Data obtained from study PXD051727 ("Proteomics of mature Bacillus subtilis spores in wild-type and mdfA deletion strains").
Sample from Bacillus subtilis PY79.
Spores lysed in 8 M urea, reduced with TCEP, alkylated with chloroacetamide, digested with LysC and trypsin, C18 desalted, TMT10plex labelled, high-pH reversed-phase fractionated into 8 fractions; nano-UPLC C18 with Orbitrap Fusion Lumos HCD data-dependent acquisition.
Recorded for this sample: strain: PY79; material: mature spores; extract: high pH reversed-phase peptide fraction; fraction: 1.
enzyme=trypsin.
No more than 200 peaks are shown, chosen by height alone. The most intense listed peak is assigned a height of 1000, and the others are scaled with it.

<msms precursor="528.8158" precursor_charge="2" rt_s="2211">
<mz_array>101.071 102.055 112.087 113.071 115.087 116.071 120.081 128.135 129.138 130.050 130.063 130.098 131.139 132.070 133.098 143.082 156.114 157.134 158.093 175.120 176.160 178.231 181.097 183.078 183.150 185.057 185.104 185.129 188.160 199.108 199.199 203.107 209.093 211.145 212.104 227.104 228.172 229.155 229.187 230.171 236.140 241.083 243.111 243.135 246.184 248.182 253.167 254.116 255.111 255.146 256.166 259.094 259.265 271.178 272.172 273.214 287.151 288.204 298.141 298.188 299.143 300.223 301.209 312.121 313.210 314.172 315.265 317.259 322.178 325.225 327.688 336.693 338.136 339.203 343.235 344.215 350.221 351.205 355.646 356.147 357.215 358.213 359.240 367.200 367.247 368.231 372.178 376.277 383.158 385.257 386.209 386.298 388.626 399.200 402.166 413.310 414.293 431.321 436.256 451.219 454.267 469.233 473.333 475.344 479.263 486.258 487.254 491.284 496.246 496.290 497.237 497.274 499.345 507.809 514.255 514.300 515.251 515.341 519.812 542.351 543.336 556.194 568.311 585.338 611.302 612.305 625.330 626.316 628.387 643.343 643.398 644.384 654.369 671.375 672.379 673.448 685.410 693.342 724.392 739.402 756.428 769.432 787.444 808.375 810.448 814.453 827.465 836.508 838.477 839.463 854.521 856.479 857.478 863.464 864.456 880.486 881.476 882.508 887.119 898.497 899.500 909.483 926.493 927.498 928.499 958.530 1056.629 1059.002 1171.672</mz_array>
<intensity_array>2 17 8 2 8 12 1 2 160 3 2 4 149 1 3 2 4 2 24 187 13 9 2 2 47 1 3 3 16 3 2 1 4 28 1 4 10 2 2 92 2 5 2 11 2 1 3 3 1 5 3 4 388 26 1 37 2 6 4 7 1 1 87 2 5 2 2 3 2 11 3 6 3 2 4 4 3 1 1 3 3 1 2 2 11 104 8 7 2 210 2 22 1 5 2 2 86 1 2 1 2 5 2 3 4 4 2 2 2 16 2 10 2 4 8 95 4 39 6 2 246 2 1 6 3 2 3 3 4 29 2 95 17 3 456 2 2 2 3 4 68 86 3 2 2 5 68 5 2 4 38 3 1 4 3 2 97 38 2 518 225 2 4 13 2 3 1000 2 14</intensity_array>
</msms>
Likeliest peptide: (tmt)-ALEEPIR
Match confidence: 99%
Elemental formula: C44[13C]4H82N11[15N]O14; Precursor error: -0.7 ppm; Source protein: Chaperonin GroEL (groEL, P28598); Residues: 443-449; Species: Bacillus subtilis; Measured neutral mass: 1055.617 Da; Residues the ladder does not order: none
Annotation: E immonium = 102.055, R-NH3 immonium = 112.087, reporter ion = 128.135, reporter ion = 129.138, reporter ion = 131.139, y1-NH3 = 158.093, y1 = 175.120, PI-CO internal = 183.150, EP-CO internal = 199.108, EP-H2O internal = 209.093, PI internal = 211.145, EP internal = 227.104, intact tag = 230.171, EE-H2O internal = 241.083, LE internal = 243.135, EE internal = 259.094, y2-NH3 = 271.178, a1 = 273.214, y2 = 288.204, b1 = 301.209, y5^2+ = 322.178, EEP-H2O internal = 338.136, EEP internal = 356.147, y3-H2O = 367.247, y3-NH3 = 368.231, LEE internal = 372.178, y3 = 385.257, a2 = 386.298, b2 = 414.293, LEEP internal = 469.233, y4-H2O = 496.290, y4-NH3 = 497.274, y4 = 514.300, a3 = 515.341, prec-H2O^2+ = 519.812, b3 = 543.336, y5-H2O = 625.330, y5-NH3 = 626.316, y5 = 643.343, a4 = 644.384, b4-H2O = 654.369, b4 = 672.379, y6-NH3 = 739.402, y6 = 756.428, b5 = 769.432, prec = 1056.629